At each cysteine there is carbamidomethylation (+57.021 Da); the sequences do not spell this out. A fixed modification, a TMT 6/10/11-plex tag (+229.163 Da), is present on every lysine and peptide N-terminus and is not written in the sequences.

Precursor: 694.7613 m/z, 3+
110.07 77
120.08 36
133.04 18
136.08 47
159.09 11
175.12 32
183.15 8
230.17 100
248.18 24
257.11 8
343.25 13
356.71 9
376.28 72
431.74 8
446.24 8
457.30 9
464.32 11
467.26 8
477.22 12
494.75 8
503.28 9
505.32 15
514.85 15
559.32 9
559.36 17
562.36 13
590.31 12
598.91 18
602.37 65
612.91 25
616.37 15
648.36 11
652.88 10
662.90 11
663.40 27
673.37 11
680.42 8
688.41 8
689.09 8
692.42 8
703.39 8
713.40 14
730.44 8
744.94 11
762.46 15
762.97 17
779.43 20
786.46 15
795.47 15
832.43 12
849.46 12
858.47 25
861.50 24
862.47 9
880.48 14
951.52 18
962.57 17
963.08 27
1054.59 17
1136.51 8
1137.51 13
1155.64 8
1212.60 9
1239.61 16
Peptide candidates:
* LNLKTPVPSDIAISR, 99%
Mods: only the fixed ones
Monoisotopic mass: 2081.2614 Da
Precursor mass error: +0.3 ppm
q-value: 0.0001
Taxon: Mus musculus
Measured neutral mass: 2081.262 Da
Fragment ions: y1 = 175.12, y5 = 559.36, y8 = 858.47, y10 = 1054.59, y11 = 1155.64, b1 = 343.25, b2 = 457.30, b4++ = 464.32, b5++ = 514.85, b7++ = 612.91, b10++ = 762.46, y14-H2O++ = 861.50, prec-NH3+++ = 689.09, tag ion = 230.17, b10++ isotope = 762.97

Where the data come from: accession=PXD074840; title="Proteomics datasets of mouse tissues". organism=Mus musculus. The sample: strain: C57BL/6N; sex: male and female mixed in TMT set. The protease here was trypsin. The fragmentation method was HCD, and the measurements were made on Orbitrap Exploris 240.